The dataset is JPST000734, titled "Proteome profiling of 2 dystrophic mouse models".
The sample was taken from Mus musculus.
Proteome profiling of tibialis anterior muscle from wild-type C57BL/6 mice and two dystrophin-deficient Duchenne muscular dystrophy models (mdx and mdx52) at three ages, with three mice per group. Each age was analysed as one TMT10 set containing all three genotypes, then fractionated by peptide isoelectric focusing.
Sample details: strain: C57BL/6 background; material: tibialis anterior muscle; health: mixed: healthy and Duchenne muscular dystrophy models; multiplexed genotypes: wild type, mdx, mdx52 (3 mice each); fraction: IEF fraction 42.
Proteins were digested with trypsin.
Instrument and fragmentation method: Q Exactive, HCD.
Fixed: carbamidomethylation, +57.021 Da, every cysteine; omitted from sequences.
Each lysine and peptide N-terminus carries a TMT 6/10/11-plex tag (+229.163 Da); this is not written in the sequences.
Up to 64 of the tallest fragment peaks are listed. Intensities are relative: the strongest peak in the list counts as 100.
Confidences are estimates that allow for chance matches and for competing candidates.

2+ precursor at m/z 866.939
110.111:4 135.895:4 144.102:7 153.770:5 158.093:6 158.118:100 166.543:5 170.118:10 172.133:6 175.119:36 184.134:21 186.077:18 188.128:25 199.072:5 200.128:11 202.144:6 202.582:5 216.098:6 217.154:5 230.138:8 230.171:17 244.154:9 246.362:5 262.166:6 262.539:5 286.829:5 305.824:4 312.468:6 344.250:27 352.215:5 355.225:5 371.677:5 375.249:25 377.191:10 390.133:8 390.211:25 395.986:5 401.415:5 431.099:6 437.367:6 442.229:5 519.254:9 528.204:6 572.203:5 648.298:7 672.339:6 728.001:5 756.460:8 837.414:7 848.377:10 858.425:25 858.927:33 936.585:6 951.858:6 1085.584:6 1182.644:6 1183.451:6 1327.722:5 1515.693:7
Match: RQLEEAEEESQR
Confidence: very high
Other possibilities: -
PTMs: only the fixed ones
Theoretical neutral mass: 1731.8590 Da
Backbone bonds with an ion: 6 of 11
Protein match: Myosin-11 (Myh11, Q69ZX3)
Species: Mus musculus
Measured neutral mass: 1731.863 Da
Matched peaks: 175.119: y1 +R; 390.211: y3 +SQ; 519.254: y4 +E; 648.298: y5 +E; 848.377: y7 +AE; 756.460: b4; 1085.584: b7 +EAE; 672.339: b9 2+ +EE; 158.093: y1-NH3; 858.425: p-NH3 2+; 230.171: tag ion; 858.927: p-NH3 2+ 13C